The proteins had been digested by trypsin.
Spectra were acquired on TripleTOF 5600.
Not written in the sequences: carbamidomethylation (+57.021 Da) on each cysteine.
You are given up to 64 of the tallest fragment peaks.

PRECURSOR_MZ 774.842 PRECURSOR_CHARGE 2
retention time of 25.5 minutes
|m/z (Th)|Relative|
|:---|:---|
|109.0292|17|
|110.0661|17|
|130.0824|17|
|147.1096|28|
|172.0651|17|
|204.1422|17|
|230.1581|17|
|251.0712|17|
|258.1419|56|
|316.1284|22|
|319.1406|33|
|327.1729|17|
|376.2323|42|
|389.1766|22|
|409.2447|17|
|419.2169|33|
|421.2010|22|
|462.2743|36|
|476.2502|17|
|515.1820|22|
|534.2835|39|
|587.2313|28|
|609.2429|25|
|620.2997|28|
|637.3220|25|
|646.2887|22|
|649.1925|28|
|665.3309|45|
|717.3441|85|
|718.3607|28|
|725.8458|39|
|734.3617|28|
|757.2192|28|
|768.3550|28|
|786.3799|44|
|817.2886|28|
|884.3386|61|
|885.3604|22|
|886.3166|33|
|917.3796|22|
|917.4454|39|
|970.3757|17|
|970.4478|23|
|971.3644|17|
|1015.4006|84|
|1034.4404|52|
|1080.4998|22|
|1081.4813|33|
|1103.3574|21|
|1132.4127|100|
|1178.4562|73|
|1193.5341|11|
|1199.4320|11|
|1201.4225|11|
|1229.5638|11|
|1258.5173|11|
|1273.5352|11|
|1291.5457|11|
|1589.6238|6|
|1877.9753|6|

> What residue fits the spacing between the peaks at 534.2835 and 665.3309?
The gap equals 131.0474 and corresponds to methionine (M), which has a residue mass of 131.0405.

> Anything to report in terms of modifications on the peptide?
Yes, the peptide is modified: phosphorylation on S7.

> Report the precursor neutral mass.
Take the m/z, subtract 1.00728, multiply what remains by 2, and you get 1547.669 Da.

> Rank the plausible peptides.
{"SGILYMS(+79.97)PGSGSQGK": "99%"}

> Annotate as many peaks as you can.
419.2169  y4
476.2502  y5
620.2997  y7
717.3441  y8
884.3386  y9
1015.4006  y10
1178.4562  y11
1291.5457  y12
258.1419  b3
534.2835  b5
665.3309  b6
786.3799  y9-H3PO4
1273.5352  y12-H2O
734.3617  b7-H3PO4
725.8458  p-H3PO4²⁺

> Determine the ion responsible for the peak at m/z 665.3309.
At m/z 665.3309: b6, corresponding to the first 6 residues (SGILYM), charge 1+.

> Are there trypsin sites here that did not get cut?
No, none.

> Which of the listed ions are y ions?
y4, y5, y7, y8, y9, y10, y11 and y12.